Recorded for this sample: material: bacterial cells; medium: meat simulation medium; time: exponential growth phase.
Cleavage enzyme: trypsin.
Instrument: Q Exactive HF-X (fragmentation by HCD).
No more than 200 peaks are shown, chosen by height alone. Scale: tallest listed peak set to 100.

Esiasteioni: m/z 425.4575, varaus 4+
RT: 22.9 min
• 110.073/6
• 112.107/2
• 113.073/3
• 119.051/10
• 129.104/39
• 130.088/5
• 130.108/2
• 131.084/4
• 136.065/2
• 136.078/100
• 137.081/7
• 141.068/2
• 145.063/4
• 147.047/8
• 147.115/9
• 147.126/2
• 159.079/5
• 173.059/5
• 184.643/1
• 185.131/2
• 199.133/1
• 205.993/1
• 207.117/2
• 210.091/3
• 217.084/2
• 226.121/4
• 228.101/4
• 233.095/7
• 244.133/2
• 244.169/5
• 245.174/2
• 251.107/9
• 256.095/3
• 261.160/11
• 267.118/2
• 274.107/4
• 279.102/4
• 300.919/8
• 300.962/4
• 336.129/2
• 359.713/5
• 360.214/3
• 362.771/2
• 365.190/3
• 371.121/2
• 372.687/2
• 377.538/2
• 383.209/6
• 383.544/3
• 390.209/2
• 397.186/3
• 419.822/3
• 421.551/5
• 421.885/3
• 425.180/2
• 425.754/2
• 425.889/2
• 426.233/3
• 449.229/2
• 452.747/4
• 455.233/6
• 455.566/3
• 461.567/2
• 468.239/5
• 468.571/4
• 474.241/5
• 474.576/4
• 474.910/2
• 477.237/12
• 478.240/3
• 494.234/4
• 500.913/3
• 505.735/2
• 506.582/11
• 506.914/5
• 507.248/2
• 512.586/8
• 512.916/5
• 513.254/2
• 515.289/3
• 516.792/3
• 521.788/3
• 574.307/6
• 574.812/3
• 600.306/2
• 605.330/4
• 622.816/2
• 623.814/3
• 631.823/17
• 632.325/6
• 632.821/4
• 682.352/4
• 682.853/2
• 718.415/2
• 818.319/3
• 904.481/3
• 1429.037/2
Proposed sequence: YDGTN(deam)DKGELKSENK 70% / YDGTN(deam)DKGEIKSENK 30%
Identified fragments (first sequence): 147.115 y1, 261.160 y2, 131.084 y2++, 390.209 y3, 477.237 y4, 605.330 y5, 718.415 y6, 359.713 y6++, 904.481 y8, 452.747 y8++, 516.792 y9++, 574.307 y10++, 383.209 y10+++, 631.823 y11++, 421.551 y11+++, 682.352 y12++, 455.233 y12+++, 474.241 y13+++, 512.586 y14+++, 279.102 b2, 336.129 b3, 129.104 y1-H2O, 130.088 y1-NH3, 244.133 y2-NH3, 622.816 y11-H2O++, 251.107 a2, 141.068 int. GT-H2O, 145.063 int. DG-CO, 159.079 int. GT, 173.059 int. DG, 217.084 int. TN(deam), 256.095 int. DGT-H2O, 274.107 int. DGT, 136.078 imm. Y, 130.108 y1-H2O 13C, 137.081 imm. Y 13C, 360.214 y6++ 13C, 383.544 y10+++ 13C, 421.885 y11+++ 13C, 455.566 y12+++ 13C, 474.576 y13+++ 13C, 474.910 y13+++ 13C2, 478.240 y4 13C, 512.916 y14+++ 13C, 513.254 y14+++ 13C2, 574.812 y10++ 13C, 632.325 y11++ 13C, 632.821 y11++ 13C2, 682.853 y12++ 13C